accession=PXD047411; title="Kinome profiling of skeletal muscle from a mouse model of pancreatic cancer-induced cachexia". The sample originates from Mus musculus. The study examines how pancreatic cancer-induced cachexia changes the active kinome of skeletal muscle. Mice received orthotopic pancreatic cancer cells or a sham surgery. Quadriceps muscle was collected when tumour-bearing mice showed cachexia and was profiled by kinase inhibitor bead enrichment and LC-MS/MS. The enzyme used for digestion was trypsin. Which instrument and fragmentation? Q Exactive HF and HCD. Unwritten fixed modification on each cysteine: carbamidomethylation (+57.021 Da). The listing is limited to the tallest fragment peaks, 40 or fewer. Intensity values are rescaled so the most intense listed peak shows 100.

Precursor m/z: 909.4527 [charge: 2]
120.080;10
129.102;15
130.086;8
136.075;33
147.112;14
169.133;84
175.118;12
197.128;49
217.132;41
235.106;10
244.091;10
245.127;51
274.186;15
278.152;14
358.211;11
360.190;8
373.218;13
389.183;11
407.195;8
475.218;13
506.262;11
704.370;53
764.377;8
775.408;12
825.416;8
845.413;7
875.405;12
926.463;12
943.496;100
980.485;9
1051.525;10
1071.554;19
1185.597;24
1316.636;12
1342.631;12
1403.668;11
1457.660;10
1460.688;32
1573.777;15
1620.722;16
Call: PFLGSMNQPAAPFSPTR (very strong)
Modified residues: none | Molecular formula: C82H124N22O23S | Error: -1.2 ppm | Matched intensity: 56% | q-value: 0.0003 | Protein match: Synaptopodin-2 (Synpo2, Q91YE8) | Protein's organism: Mus musculus | Neutral mass: 1816.891 Da
Assigned peaks: y9 = 943.496, y6 = 704.370, b2 = 245.127, a2 = 217.132, y14 = 1460.688, y11 = 1185.597, y10 = 1071.554, y15 = 1573.777, y3 = 373.218, y1 = 175.118, y12 = 1316.636, y9-NH3 = 926.463, b8 = 875.405, y7 = 775.408, b3 = 358.211, y13 = 1403.668, int LGSM = 389.183, imm(F) = 120.080, int FS = 235.106